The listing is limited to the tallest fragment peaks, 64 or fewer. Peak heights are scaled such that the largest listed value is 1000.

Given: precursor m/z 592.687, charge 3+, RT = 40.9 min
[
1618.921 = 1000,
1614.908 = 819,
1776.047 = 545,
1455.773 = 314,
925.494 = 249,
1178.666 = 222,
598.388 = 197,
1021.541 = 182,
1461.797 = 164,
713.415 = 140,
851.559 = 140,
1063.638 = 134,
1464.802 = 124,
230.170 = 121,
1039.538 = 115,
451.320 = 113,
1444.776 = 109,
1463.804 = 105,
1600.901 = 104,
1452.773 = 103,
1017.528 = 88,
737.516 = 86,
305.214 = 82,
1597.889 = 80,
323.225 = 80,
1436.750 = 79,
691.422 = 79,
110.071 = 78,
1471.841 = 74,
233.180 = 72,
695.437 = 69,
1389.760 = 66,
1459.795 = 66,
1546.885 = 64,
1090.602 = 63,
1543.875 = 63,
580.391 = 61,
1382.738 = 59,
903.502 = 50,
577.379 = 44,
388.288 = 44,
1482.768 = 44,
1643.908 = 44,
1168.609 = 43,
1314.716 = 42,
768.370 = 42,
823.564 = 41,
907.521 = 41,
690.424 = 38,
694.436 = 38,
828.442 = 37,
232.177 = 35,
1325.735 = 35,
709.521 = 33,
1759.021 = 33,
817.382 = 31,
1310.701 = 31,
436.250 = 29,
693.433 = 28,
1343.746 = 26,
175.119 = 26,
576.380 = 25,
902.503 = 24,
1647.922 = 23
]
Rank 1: [TMTpro]-K[TMTpro]NPDDFK[TMTpro] [0.99]
Mods: a TMTpro tag on the N-terminus, a TMTpro tag on K1 and a TMTpro tag on K7
Intensity explained: 30%
Bonds covered: 6 of 6
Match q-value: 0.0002
Protein: AP-2 complex subunit alpha (Ap2a1, A0A8I6A4J2)
Residues whose order the peaks leave open: none
Marked peaks: y1 = 451.320; y2 = 598.388; y3 = 713.415; y4 = 828.442; y5 = 925.494; y6 = 1039.538; b1 = 737.516; b2 = 851.559; b4 = 1063.638; b5 = 1178.666; b6 = 1325.735; a1 = 709.521; a2 = 823.564; precursor = 1776.047; whole tag = 305.214

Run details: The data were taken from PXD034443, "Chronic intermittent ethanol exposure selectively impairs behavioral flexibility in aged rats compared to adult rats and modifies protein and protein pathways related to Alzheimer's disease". The specimen is from Rattus norvegicus. Sample details: material: hippocampus; time: aged (70 weeks old at start); tmt mix: ethanol gavage and water gavage rats; fraction: 7. The digestion used trypsin. MS instrument: Q Exactive HF.